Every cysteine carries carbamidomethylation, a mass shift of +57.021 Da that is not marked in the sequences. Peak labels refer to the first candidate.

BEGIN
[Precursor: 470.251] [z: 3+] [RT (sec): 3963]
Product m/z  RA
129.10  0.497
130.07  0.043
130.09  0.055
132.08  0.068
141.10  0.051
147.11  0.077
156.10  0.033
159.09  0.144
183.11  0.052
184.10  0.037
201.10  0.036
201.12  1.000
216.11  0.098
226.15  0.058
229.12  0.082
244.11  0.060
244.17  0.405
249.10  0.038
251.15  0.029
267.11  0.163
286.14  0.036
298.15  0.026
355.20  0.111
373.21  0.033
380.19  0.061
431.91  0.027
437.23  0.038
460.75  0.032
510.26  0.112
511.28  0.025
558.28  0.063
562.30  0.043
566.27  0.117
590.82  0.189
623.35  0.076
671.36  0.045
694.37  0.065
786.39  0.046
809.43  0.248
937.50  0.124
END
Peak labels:
147.11  y1 +K
244.17  y2 +P
373.21  y3 +E
510.26  y4 +H
623.35  y5 +I
809.43  y6 +W
562.30  y8++ +WK
590.82  y9++ +G
431.91  y10+++ +L
229.12  b2 +DL
286.14  b3 +G
786.39  b6 +WKW
129.10  y1-H2O
130.09  y1-NH3
226.15  y2-H2O
355.20  y3-H2O
460.75  y7-NH3++
201.12  a2
216.11  internal-GW-CO
244.11  internal-GW
249.10  internal-HE-H2O
251.15  internal-IH
267.11  internal-HE
380.19  internal-IHE
437.23  internal-WIH
558.28  internal-GWKW
566.27  internal-WIHE
159.09  imm. W
Plausible peptides:
- DLGWKWIHEPK, very strong
Mods: none
Share of listed intensity explained: 87%
Backbone bonds with an ion: 9 of 10
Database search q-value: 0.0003
Precursor neutral mass: 1407.731 Da

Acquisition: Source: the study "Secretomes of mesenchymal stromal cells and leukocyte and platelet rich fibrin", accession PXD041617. Material from Homo sapiens was analysed. Experimental condition: material: L-PRF conditioned medium; extract: conditioned medium, 3 kDa ultrafiltration. Enzymatic digestion was performed using trypsin. Instrument: LTQ Orbitrap Elite, HCD.